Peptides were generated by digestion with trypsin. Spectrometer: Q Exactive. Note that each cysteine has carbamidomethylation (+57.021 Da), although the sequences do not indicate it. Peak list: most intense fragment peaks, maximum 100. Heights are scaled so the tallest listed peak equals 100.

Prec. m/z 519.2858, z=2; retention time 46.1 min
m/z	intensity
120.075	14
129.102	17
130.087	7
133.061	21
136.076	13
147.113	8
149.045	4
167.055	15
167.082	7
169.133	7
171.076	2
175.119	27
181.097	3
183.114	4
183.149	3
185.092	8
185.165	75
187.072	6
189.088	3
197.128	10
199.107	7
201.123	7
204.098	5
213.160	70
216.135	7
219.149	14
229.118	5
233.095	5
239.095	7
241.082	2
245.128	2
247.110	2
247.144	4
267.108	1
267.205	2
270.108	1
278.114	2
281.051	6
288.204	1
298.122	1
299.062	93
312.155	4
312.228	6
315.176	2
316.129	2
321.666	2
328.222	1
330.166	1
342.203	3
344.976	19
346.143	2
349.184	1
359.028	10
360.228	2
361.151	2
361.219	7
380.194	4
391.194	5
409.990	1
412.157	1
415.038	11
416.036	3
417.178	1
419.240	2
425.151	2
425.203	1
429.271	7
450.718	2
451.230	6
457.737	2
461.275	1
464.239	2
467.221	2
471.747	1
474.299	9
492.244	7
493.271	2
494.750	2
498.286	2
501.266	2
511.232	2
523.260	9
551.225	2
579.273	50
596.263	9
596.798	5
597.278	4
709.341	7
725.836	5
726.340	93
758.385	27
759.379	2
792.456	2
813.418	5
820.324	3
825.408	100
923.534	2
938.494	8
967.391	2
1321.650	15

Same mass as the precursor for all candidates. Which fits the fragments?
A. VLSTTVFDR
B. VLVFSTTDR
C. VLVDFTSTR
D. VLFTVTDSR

Candidate B. Looking at matched b and y ions, we get 4 for A, 9 for B, 7 for C and 6 for D.

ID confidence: very strong, 99%
Interpreted peaks: 171.076 [int(ST-H2O)]; 175.119 [y1]; 185.165 [a2]; 189.088 [int(ST)]; 213.160 [b2]; 219.149 [int(VF-CO)]; 247.144 [int(VF)]; 312.228 [b3]; 360.228 [int(LVF)]; 391.194 [y3]; 492.244 [y4]; 579.273 [y5]; 726.340 [y6]; 825.408 [y7]; 938.494 [y8]